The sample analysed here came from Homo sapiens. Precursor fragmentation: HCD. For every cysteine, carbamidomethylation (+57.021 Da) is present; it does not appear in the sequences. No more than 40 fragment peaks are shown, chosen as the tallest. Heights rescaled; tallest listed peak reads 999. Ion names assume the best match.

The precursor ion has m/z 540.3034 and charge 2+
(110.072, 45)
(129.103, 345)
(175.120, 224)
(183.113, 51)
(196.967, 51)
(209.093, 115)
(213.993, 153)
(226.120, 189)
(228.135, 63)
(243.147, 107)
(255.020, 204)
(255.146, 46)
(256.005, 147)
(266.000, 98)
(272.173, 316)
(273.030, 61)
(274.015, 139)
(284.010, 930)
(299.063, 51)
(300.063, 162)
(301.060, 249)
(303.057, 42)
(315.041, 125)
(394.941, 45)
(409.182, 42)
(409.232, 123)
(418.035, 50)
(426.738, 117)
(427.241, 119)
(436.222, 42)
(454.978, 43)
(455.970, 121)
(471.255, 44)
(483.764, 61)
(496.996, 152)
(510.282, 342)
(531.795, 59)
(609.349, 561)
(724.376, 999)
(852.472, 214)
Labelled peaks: {"110.07": "imm H", "175.12": "y1+", "228.14": "b2+", "243.15": "internal-NK", "255.15": "y2-NH3+", "272.17": "y2+", "409.23": "y3+", "426.74": "y7++", "427.24": "y7++ iso1", "471.26": "b4+", "483.76": "y8++", "510.28": "y4+", "531.80": "precursor-NH3++", "609.35": "y5+", "724.38": "y6+", "852.47": "y7+"}
What it could be:
1) INKDVTHPR [99%]
Error: +3.6 ppm
Bonds covered: 8 of 8
Observed mass: 1078.592 Da
Residues the ladder does not order: none